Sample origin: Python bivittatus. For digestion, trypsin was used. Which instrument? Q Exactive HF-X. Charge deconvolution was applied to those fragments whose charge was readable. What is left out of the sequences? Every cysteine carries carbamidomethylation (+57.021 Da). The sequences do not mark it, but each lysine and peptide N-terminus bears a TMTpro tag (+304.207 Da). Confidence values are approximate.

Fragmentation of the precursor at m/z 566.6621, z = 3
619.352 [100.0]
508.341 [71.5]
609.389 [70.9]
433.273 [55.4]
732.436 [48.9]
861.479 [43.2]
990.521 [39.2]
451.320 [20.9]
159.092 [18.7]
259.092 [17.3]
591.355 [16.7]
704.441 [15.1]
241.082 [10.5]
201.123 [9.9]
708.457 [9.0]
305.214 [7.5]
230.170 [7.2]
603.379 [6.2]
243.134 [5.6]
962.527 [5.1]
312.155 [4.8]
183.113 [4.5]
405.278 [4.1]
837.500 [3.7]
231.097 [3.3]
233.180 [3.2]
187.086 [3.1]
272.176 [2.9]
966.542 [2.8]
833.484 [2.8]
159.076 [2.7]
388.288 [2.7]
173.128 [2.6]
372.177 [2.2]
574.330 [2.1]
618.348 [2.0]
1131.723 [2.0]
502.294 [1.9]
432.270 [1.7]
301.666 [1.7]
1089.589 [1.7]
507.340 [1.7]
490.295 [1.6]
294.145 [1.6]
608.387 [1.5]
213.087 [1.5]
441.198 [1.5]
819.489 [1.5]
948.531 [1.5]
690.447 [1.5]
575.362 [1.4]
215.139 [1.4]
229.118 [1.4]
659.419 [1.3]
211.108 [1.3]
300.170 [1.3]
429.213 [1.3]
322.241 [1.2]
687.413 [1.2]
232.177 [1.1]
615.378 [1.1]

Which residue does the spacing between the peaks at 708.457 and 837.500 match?
The separation is 129.043, consistent with glutamate (E) at residue mass 129.043.

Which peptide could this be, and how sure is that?
QWIEEVTGK
Posterior probability: 0.99

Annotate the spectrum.
mz,ion
619.35,b2
508.34,y2
609.39,y3
433.27,b1
732.44,b3
861.48,b4
990.52,b5
451.32,y1
159.09,immonium W
259.09,EE internal
591.36,a2
704.44,a3
241.08,EE-18 internal
201.12,VT internal
708.46,y4
305.21,intact tag
243.13,IE internal
962.53,a5
183.11,VT-18 internal
405.28,a1
837.50,y5
231.10,EE-28 internal
272.18,WI-28 internal
966.54,y6
833.48,a4
159.08,TG internal
173.13,VT-28 internal
372.18,IEE internal
1089.59,b6
819.49,y5-18
948.53,y6-18
690.45,y4-18
215.14,IE-28 internal
229.12,EV internal
211.11,EV-18 internal
300.17,WI internal
429.21,WIE internal

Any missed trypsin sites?
Zero missed sites.